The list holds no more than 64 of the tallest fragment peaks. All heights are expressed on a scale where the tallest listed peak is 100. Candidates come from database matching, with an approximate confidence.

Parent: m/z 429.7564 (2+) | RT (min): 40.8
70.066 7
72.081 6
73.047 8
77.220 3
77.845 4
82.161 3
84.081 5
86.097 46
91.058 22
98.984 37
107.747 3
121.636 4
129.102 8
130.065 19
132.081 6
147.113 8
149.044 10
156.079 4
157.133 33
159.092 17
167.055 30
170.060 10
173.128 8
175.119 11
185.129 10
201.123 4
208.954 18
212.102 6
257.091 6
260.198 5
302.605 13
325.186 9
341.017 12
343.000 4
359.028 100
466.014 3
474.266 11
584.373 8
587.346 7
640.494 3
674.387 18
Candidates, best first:
1) ALSLGLER	95%
Modified residues: none
Calculated mass: 857.4971 Da
Precursor mass error: +1.4 ppm
Matched intensity: 25%
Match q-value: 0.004
Source protein: Nudix hydrolase domain-containing protein (ASPBRDRAFT_117170, A0A1L9UY41)
Position in protein: 175-182
Organism: Aspergillus brasiliensis
Precursor neutral mass: 857.498 Da
Order not fixed by the main ion series: A1-L2, G5-E7
Peak annotations:
175.119	y1
474.266	y4
587.346	y5
674.387	y6
185.129	b2
157.133	a2
86.097	imm L/I

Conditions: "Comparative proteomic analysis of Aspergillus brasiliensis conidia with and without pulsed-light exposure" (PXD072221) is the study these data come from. Material from Aspergillus brasiliensis CBS 101740 was analysed. Conditions of this sample: strain: CBS 101740; material: conidia; treatment: untreated control; dose: 0 J/cm2. Protein cleavage by trypsin. For these measurements the instrument was Q Exactive HF.